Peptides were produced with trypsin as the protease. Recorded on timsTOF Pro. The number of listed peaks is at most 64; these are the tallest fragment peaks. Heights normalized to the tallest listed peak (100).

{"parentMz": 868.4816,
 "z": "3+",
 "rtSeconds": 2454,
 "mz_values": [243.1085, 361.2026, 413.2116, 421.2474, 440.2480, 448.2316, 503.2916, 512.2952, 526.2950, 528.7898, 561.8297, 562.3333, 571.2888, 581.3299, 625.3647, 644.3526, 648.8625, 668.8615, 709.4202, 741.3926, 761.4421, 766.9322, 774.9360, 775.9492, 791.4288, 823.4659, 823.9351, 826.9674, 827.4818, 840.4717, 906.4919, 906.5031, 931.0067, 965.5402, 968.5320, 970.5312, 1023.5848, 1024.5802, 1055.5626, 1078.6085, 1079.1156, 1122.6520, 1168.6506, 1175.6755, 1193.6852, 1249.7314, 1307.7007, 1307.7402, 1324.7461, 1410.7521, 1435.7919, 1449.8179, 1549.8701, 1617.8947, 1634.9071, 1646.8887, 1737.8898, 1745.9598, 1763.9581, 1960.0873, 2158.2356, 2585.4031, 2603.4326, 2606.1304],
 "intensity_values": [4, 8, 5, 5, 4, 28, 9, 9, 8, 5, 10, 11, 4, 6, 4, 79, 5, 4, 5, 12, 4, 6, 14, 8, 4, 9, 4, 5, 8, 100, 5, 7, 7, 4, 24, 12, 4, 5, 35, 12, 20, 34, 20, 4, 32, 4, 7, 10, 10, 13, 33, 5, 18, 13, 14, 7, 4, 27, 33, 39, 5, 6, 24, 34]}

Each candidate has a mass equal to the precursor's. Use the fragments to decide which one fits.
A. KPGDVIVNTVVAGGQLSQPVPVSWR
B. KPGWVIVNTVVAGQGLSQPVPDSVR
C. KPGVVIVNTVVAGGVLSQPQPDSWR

Selected: A, KPGDVIVNTVVAGGQLSQPVPVSWR. Matched fragment ions of the b and y series: 24 for A, 3 for B and 3 for C.

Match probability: 99%
Annotation:
243.11 → int. GGQ
361.20 → y2
448.23 → y3
503.29 → b10-18^2
512.30 → b10^2
561.83 → b11^2
562.33 → b11^2 13C
581.33 → int. PGDVIV
644.35 → y5
648.86 → y11^2
668.86 → y12-17^2
709.42 → b7
741.39 → y14^2
774.94 → b16^2
823.47 → b8
840.47 → y7
906.50 → b9-18
931.01 → b19^2
968.53 → y8
1023.58 → b10
1024.58 → b10 13C
1055.56 → y9
1078.61 → b22^2
1079.12 → b22^2 13C
1122.65 → b11
1168.65 → y10
1175.68 → b12-18
1193.69 → b12
1307.74 → b14
1410.75 → y13
1435.79 → b15
1617.89 → b17-18
1745.96 → b18-18
1763.96 → b18
1960.09 → b20
2603.43 → p